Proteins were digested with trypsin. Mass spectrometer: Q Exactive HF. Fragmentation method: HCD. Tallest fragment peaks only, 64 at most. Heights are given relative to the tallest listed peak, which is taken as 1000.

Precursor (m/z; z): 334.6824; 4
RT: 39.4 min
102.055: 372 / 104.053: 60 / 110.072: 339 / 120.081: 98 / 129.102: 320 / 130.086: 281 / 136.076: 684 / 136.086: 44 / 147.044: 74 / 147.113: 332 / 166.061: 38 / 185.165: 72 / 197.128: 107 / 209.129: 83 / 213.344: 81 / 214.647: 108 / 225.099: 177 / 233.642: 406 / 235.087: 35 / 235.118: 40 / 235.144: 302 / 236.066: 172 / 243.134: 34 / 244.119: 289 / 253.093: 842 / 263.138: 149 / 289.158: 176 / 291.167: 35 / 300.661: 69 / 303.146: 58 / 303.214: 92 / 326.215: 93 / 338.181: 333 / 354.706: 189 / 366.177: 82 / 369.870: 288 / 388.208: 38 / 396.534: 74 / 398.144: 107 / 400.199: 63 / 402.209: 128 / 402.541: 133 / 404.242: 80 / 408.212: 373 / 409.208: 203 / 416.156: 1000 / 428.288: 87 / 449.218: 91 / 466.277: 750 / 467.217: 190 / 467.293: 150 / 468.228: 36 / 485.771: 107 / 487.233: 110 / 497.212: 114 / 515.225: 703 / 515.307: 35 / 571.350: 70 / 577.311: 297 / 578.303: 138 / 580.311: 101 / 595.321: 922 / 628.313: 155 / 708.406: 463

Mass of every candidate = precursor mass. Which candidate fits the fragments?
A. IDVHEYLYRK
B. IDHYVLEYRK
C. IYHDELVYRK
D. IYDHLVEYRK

Option B: IDHYVLEYRK. Match counts for b and y ions: 6 for A, 13 for B, 6 for C and 7 for D.

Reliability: 99%
Fragment annotation:
102.06  imm E
110.07  imm H
129.10  y(1)-18
130.09  y(1)-17
136.08  imm Y
147.11  y(1)
225.10  internal-DH-28
233.64  y(3)^2
235.14  internal-YV-28
243.13  internal-LE
253.09  internal-DH
263.14  internal-YV
289.16  y(4)-18^2
303.21  y(2)
338.18  a(3)
354.71  y(5)^2
366.18  b(3)
369.87  y(8)^3
400.20  internal-HYV
404.24  y(6)^2
408.21  y(9)^3
416.16  internal-DHY
449.22  internal-EYR
466.28  y(3)
485.77  y(7)^2
515.23  internal-DHYV
577.31  y(4)-18
595.32  y(4)
628.31  b(5)
708.41  y(5)